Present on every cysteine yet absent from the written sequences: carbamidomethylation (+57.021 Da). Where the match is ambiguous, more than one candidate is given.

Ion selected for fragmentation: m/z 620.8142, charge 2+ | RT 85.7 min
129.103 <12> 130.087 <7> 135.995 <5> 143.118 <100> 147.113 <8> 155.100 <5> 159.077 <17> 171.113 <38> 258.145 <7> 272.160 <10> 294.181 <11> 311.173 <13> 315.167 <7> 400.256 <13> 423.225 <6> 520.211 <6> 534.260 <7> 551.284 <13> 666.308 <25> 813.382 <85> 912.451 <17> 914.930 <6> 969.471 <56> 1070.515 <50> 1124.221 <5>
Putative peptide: GITGVFDQEFK
Chance of being right: 99%
Modified residues: none
Elemental formula: C57H85N13O18
Error: +0.2 ppm
Explained intensity: 91%
Cleavages seen: 9 of 10
Protein match: thioredoxin-dependent peroxiredoxin (RvY_00979-1, A0A1D1UIB0)
Location: 69-79
Order not shown by the fragments: G1-I2
Ion assignments:
129.103 <12>[y1-H2O+] 130.087 <7>[y1-NH3+] 135.995 <5>[unknown] 143.118 <100>[a2+] 147.113 <8>[y1+] 155.100 <5>[unknown] 159.077 <17>[int TG] 171.113 <38>[b2+] 258.145 <7>[int TGV] 272.160 <10>[b3+] 294.181 <11>[y2+] 311.173 <13>[b4-H2O+] 315.167 <7>[unknown] 400.256 <13>[unknown] 423.225 <6>[y3+] 520.211 <6>[unknown] 534.260 <7>[y4-NH3+] 551.284 <13>[y4+] 666.308 <25>[y5+] 813.382 <85>[y6+] 912.451 <17>[y7+] 914.930 <6>[unknown] 969.471 <56>[y8+] 1070.515 <50>[y9+] 1124.221 <5>[unknown]

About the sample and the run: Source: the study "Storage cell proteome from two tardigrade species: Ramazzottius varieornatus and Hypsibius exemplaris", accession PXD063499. The study's record names Ramazzottius varieornatus and Hypsibius exemplaris. Storage cells from 100 starved adults per replicate isolated in HBSS, filtered (35 µm), processed with iST kit (lysis, trypsin digestion); nanoLC C18 120 min gradient, Orbitrap Exploris 480 with FAIMS (CV -45/-60), DDA HCD. Recorded for this sample: material: storage cells; treatment: starved 48 h. Cleaved with trypsin. Instrument: Orbitrap Exploris 480, HCD.